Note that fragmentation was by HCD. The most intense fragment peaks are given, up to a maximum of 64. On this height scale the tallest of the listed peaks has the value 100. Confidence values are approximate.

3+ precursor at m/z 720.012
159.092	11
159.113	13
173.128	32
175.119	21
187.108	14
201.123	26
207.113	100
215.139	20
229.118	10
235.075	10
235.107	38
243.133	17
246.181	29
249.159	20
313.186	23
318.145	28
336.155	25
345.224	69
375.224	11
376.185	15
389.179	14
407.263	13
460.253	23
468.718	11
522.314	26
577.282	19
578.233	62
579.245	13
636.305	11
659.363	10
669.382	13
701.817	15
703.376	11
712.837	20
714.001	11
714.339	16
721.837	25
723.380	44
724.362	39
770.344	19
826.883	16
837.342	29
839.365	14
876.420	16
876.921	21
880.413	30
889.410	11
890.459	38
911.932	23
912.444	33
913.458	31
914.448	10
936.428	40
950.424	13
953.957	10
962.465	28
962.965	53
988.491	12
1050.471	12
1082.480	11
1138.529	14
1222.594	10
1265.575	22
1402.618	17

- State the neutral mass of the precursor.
  It is 2157.014 Da, since (m/z − 1.00728) × 3 gives that value.

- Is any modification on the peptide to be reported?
  No, there is none to report.

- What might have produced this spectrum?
  #1 AYTAVLHHSQNPDFSDEVK (confidence 0.99)

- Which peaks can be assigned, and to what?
  a2: 207.113
y17^2 13C: 962.965
y8: 936.428
b2: 235.107
y2: 246.181
b3-18: 318.145
y17^2: 962.465
internal EV-28: 201.123
b3: 336.155
y16^2: 911.932
y15^2 13C: 876.921
y13^2: 770.344
y5: 577.282
y12: 1402.618
y14^2: 826.883
prec-17^3: 714.339
y15^2: 876.420
y12^2: 701.817
b4-18: 389.179
y9: 1050.471
y3: 375.224
y8^2: 468.718
prec-18^3: 714.001
internal EV: 229.118
y17-17^2: 953.957
b11: 1222.594